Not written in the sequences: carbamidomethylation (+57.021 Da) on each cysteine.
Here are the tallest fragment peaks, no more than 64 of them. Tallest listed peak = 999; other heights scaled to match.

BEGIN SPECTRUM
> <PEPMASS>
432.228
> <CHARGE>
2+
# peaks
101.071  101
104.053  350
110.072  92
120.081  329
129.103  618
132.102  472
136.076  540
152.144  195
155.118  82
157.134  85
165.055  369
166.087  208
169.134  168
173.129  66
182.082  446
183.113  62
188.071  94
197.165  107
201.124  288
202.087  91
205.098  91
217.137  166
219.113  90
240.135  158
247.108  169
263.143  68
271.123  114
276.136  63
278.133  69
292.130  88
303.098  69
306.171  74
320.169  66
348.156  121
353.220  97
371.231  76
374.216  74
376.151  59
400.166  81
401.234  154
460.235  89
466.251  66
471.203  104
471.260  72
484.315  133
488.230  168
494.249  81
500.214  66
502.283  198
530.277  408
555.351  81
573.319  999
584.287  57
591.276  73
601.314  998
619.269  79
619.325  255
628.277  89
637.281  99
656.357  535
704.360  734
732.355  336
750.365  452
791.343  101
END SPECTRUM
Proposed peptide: IMREAML - confident
PTMs: none
Backbone bonds with an ion: 6 of 6
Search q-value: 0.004
Protein: Propionyl-CoA carboxylase beta chain, mitochondrial (pccb-1, Q20676)
Taxon: Caenorhabditis elegans
Measured neutral mass: 862.441 Da
Termini: one end was not made by the enzyme
Peak labels: 132.10 [y1] | 263.14 [y2] | 619.33 [y5] | 750.37 [y6] | 401.23 [b3] | 530.28 [b4] | 601.31 [b5] | 732.36 [b6] | 584.29 [b5-NH3] | 217.14 [a2] | 502.28 [a4] | 573.32 [a5] | 704.36 [a6] | 488.23 [int MREA] | 104.05 [immonium M]

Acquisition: The sample material stems from Caenorhabditis elegans. Experimental condition: strain: syp-4::ha(ie29); gfp::cosa-1(meIs8); genotype: HA-tagged SYP-4, GFP-tagged COSA-1; material: meiotic nuclei from germline; time: young adult (48 hours after L1); medium: peptone-enriched nematode growth medium with E. coli OP50; treatment: bait: anti-HA antibody (SYP-4::HA); extract: anti-HA immunoprecipitation, in-gel digestion. Enzyme: chymotrypsin.